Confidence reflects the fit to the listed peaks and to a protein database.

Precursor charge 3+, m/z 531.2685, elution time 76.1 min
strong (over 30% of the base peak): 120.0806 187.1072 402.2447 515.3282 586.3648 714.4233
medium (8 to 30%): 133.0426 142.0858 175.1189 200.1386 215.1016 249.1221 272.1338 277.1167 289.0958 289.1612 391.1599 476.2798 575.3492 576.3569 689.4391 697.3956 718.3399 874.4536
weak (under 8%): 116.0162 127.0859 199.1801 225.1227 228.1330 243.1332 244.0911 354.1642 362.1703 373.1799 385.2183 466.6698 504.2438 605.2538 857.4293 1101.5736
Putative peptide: DVFENLC(cam)QALINR
Est. probability: 99%
Modified residues: carbamidomethylation on C7; Theoretical neutral mass: 1590.7824 Da; Explained intensity: 84%; Species: Phaeodactylum tricornutum; Observed mass: 1590.784 Da; Stretches of unproven order: D1-V2
Matched peaks: imm F 120.0806, imm C(cam) 133.0426, y1 175.1189, a2 187.1072, int. NL-CO 200.1386, b2 215.1016, int. NL 228.1330, int. EN 244.0911, int. FE-CO 249.1221, y2-NH3 272.1338, int. FE 277.1167, int. C(cam)Q 289.0958, y2 289.1612, b3 362.1703, y3-NH3 385.2183, int. FEN 391.1599, y3 402.2447, int. FENL 504.2438, y4 515.3282, y5 586.3648, b5 605.2538, y6-NH3 697.3956, y6 714.4233, b6 718.3399, y7-NH3 857.4293, y7 874.4536, y9 1101.5736

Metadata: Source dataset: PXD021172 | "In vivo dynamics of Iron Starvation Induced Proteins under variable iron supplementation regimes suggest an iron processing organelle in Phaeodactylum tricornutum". The sample analysed here came from Phaeodactylum tricornutum. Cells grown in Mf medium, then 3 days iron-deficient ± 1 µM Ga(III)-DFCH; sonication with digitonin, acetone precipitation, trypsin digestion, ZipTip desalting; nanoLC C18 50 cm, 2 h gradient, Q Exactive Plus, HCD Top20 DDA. The sample: material: cells. Proteolysis: trypsin. The experiment used Q Exactive Plus as its mass spectrometer.